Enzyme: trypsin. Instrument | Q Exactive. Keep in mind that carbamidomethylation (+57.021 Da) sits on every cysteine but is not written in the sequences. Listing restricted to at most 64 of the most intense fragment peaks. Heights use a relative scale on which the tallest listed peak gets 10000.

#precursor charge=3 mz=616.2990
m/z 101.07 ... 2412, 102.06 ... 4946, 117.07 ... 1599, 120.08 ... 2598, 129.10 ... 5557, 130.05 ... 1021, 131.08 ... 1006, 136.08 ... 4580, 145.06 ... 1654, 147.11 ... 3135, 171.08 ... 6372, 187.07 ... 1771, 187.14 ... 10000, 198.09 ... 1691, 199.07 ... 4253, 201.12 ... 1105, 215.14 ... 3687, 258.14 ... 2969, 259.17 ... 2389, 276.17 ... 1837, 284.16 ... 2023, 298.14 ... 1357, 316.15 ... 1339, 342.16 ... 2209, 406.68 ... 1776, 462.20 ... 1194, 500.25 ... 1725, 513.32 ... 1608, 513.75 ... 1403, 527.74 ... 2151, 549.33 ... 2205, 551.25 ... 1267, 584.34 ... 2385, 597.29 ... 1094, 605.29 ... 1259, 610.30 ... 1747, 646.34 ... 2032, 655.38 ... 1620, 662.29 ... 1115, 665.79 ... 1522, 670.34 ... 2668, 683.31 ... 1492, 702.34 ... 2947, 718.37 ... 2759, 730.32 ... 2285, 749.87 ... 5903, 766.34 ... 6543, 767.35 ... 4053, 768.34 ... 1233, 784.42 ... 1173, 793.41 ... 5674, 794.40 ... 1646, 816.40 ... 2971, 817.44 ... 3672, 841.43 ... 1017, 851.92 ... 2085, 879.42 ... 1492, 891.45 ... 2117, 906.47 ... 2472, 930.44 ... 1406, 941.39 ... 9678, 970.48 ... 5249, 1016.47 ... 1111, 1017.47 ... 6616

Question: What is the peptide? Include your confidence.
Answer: GSASKDHEEIFEEIQK
How sure: almost certain
Competing matches: none close

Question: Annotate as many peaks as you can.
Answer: 101.07 (imm Q), 102.06 (imm E), 117.07 (a2), 120.08 (imm F), 129.10 (y1-H2O), 145.06 (b2), 147.11 (y1), 198.09 (b3-H2O), 258.14 (y2-NH3), 342.16 (b7++), 406.68 (b8++), 462.20 (b9-H2O++), 527.74 (b10++), 610.30 (parent-H2O+++), 646.34 (y5), 665.79 (b12++), 683.31 (b7), 730.32 (b13++), 793.41 (y6), 816.40 (y13++), 851.92 (y14++), 941.39 (b9)
Likely interfering peptide: KAALAEAEGELSQQM[Oxidation]EK, 3+, precursor 616.97. Ions: 551.25 (y4), 584.34 (b6), 655.38 (b7), 766.34 (y6), 784.42 (b8), 879.42 (y7), 970.48 (b10)